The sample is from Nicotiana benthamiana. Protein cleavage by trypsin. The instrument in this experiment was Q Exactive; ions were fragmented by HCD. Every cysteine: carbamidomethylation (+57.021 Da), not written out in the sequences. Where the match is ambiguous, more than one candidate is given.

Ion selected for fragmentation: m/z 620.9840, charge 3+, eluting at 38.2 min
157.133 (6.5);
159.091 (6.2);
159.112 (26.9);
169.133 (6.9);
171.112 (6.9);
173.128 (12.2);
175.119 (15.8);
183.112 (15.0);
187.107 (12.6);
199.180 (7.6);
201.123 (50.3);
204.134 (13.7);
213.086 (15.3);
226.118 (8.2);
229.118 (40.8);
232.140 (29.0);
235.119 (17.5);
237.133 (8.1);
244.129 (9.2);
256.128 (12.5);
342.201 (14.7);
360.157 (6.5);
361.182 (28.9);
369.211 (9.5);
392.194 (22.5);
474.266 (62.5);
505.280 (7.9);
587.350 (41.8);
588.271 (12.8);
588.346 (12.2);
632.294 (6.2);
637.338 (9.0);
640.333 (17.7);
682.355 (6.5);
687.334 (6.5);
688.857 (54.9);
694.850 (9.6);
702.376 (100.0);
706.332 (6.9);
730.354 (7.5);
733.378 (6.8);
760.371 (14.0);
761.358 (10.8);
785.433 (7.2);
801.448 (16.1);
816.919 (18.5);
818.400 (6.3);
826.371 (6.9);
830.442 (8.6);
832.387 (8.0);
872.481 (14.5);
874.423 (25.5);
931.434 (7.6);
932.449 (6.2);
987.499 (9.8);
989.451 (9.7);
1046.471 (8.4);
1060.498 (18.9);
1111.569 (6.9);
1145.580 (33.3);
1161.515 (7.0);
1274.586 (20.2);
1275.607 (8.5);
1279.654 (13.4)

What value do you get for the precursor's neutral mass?
Neutral mass = 3 × (m/z − 1.00728) = 1859.930 Da.

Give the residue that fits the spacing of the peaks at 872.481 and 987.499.
Observed difference: 115.018. Matching residue: aspartate (D). Residue mass: 115.027.

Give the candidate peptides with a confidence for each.
  IDLMDKGTDAVDILEGR (confidence 99%)

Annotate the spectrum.
171.112  int(AV)
175.119  y1+
201.123  a2+
229.118  b2+
232.140  y2+
244.129  int(DK)
342.201  b3+
360.157  int(DLM)
361.182  y3+
474.266  y4+
587.350  y5+
588.271  b5+
637.338  y12++
694.850  y13++
702.376  y6+
760.371  y14++
801.448  y7+
816.919  y15++
872.481  y8+
874.423  b8+
987.499  y9+
989.451  b9+
1060.498  b10+
1145.580  y11+
1274.586  b12+

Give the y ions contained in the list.
y1, y2, y3, y4, y5, y6, y7, y8, y9, y11, y12, y13, y14 and y15.

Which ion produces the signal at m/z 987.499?
m/z: 987.499 | Ion: y9+ | Description: the last 9 residues (DAVDILEGR), charge 1+

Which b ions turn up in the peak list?
b2, b3, b5, b8, b9, b10 and b12.

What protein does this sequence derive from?
Dynamin-related protein 5A (LOC104214162, A0A1U7V1G4, Nicotiana sylvestris), residues 212 to 228; it is shared, with other genes numbering 1.